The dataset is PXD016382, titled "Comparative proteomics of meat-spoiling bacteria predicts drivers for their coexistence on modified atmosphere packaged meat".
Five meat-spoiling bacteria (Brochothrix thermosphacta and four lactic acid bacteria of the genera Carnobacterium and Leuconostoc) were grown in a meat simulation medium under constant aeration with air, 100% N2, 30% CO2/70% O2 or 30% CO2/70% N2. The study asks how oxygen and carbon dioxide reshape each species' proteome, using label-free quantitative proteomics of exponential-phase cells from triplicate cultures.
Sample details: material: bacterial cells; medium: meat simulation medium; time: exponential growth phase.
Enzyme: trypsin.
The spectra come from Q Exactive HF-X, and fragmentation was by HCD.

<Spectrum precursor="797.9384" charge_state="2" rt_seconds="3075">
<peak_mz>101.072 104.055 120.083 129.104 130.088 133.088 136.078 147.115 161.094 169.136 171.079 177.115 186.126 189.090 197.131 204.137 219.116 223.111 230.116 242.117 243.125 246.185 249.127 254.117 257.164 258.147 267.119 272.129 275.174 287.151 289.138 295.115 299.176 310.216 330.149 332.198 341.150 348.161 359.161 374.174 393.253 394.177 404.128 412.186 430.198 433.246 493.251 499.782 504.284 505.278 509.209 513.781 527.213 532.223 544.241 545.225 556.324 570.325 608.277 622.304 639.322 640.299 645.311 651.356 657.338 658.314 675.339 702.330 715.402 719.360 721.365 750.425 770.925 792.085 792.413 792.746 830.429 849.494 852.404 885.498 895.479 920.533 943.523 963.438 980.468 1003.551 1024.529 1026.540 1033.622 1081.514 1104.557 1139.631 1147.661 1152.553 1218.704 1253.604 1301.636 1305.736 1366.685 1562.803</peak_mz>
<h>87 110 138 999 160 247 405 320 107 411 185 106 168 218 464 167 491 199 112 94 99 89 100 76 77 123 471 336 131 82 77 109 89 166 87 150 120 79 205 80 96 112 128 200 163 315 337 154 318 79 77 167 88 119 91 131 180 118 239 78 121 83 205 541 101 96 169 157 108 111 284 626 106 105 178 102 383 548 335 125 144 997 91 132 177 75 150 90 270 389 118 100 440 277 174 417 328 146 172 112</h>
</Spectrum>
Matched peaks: y1 +K at 147.115, y2 +G at 204.137, y3 +Q at 332.198, y4 +T at 433.246, y5 +A at 504.284, y6 +F at 651.356, y7 +V at 750.425, y8 +V at 849.494, y9 +A at 920.533, y10 +L at 1033.622, y11 +N at 1147.661, y12 +A at 1218.704, y13 +S at 1305.736, b2 +ST at 189.090, b7 at 675.339, y1-H2O at 129.104, y1-NH3 at 130.088, y2-H2O at 186.126, b2-H2O at 171.079, b3-H2O at 272.129, b4-H2O at 359.161, b5-H2O at 430.198, b6-H2O at 544.241, b6-NH3 at 545.225, b7-NH3 at 658.314, a2 at 161.094, internal-ANL at 299.176, internal-TSAN at 374.174, imm Q at 101.072, imm F at 120.083
Peptide candidates: {"STTSANLAVVFATQGK": "almost certain, 99%"}
Elemental formula: C69H115N19O24; Theoretical neutral mass: 1593.8362 Da; Share of listed intensity explained: 41%; Bonds covered: 14 of 15; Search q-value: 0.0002; From protein: Tyrosine-protein kinase CpsD (RAK27_08225, A0AAW9K4L9); Neutral mass: 1593.862 Da